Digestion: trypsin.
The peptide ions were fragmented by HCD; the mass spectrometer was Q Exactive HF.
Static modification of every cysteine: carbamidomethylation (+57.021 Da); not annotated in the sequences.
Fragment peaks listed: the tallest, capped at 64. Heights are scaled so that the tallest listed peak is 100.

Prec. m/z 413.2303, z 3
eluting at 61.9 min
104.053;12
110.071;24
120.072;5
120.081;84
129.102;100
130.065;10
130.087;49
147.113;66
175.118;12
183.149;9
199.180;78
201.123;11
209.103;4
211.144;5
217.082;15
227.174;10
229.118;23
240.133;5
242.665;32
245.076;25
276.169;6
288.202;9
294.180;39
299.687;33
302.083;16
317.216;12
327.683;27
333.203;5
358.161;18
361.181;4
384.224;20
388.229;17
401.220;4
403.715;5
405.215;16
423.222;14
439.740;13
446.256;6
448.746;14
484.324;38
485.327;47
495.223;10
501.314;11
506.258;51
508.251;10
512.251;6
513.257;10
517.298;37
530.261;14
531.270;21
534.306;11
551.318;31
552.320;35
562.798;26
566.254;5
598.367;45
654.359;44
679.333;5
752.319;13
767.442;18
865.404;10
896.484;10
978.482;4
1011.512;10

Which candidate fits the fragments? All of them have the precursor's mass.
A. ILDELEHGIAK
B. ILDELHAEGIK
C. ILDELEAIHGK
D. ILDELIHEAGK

B fits best. Matched b and y ions stand at 11 for A, 15 for B, 11 for C and 11 for D.

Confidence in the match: 0.99
Labelled peaks: imm. H at 110.07, y1-H2O at 129.10, y1-NH3 at 130.09, y1 at 147.11, a2 at 199.18, b2 at 227.17, y3 at 317.22, y6^2 at 327.68, int LDE at 358.16, y7^2 at 384.22, y8-H2O^2 at 439.74, y4 at 446.26, y8^2 at 448.75, int DELH at 495.22, y9^2 at 506.26, y5 at 517.30, y10^2 at 562.80, y6 at 654.36, y7 at 767.44, y8 at 896.48, b9 at 978.48, y9 at 1011.51